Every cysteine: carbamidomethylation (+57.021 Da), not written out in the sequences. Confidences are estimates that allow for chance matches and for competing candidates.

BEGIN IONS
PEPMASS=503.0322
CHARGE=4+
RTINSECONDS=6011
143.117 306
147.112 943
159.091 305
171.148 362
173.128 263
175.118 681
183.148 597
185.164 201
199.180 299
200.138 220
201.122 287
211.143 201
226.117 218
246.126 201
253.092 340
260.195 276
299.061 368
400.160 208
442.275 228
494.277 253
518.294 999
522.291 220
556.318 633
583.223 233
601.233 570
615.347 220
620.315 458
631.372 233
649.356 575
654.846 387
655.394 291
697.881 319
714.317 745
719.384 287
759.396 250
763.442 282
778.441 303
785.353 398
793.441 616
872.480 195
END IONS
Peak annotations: 518.294 b4; 147.112 y1; 649.356 y11^2; 697.881 y12^2; 260.195 y2; 615.347 b5
Match: KIEFPPPNEEARLDILK
Confidence: high, 90%
Chemical formula: C92H149N23O27 | Monoisotopic mass: 2008.0993 Da | Precursor mass error: +0.2 ppm | Backbone bonds with an ion: 5 of 16 | Observed mass: 2008.100 Da | Residues the ladder does not order: K1-F4, P7-I15

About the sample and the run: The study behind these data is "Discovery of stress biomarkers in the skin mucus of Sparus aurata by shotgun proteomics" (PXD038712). The sample material stems from Sparus aurata. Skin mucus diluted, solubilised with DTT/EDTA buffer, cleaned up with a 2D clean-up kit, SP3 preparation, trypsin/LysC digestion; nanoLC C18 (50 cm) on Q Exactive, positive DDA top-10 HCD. Recorded for this sample: material: skin mucus; treatment: hypoxia. The protein sample was treated with trypsin for digestion. Instrument of acquisition: Q Exactive.